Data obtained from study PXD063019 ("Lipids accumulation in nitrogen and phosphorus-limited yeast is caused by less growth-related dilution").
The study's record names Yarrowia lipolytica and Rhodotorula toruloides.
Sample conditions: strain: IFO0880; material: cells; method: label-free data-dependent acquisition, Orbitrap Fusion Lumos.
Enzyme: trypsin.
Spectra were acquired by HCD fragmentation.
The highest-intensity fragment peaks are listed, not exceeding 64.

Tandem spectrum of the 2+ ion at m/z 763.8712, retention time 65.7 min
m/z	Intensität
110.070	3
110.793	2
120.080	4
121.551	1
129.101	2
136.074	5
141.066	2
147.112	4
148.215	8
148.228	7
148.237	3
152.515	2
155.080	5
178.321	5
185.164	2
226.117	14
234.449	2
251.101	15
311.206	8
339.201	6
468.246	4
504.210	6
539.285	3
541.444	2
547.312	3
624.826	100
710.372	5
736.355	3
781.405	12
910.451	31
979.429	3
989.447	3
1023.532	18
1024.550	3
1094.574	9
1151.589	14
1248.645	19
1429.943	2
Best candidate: DYPGAIEAYSEAIK
Posterior probability: 99%
Formula: C69H103N15O24
Error: -1.4 ppm
Share of listed intensity explained: 80%
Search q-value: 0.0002
Marked peaks:
| m/z | ion |
|---|---|
| 147.112 | y1 |
| 547.312 | y5 |
| 710.372 | y6 |
| 781.405 | y7 |
| 910.451 | y8 |
| 1023.532 | y9 |
| 1094.574 | y10 |
| 1151.589 | y11 |
| 1248.645 | y12 |
| 624.826 | y12²⁺ |
| 504.210 | b5 |
| 129.101 | y1-H2O |
| 539.285 | y10-NH3²⁺ |
| 251.101 | a2 |
| 155.080 | internal PG |
| 226.117 | internal PGA |
| 339.201 | internal PGAI |
| 468.246 | internal PGAIE |
| 136.074 | immonium Y |